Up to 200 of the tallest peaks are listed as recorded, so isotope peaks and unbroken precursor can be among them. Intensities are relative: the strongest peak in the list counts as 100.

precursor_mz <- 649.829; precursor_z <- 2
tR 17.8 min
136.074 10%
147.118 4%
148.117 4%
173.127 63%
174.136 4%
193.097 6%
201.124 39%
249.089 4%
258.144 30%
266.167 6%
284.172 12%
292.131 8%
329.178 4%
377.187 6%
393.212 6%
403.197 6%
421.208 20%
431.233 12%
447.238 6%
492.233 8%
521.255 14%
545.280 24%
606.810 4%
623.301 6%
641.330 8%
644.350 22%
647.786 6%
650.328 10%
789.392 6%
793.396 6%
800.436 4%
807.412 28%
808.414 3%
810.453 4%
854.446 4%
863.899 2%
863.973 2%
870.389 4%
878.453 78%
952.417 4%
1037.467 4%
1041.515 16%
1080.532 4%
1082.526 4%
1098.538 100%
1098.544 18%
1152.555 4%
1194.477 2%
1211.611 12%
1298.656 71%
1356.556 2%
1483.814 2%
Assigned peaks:
- imm Y, 136.074
- a2, 173.127
- b2, 201.124
- b3, 258.144
- y2, 284.172
- GYA internal, 292.131
- a4, 393.212
- b4-H2O, 403.197
- b4, 421.208
- y3, 431.233
- y8 2+, 521.255
- y4, 545.280
- y5, 644.350
- y6, 807.412
- y6 isotope, 808.414
- y7, 878.453
- y8, 1041.515
- y9, 1098.538
- b10, 1152.555
- y10, 1211.611
- precursor, 1298.656
Best match: SLGYAYVNFHK, probability 99%
Mods: none
Theoretical neutral mass: 1297.6455 Da
Share of listed intensity explained: 79%
Bond coverage: 10 of 10
Order not fixed by the main ion series: none

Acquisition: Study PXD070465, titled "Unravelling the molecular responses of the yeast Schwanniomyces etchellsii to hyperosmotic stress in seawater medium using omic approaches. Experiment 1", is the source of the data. Experimental condition: organism: Schwanniomyces etchellsii; strain: CECT 11406; material: yeast cells. The proteins had been digested by trypsin. Which instrument? TripleTOF 6600+.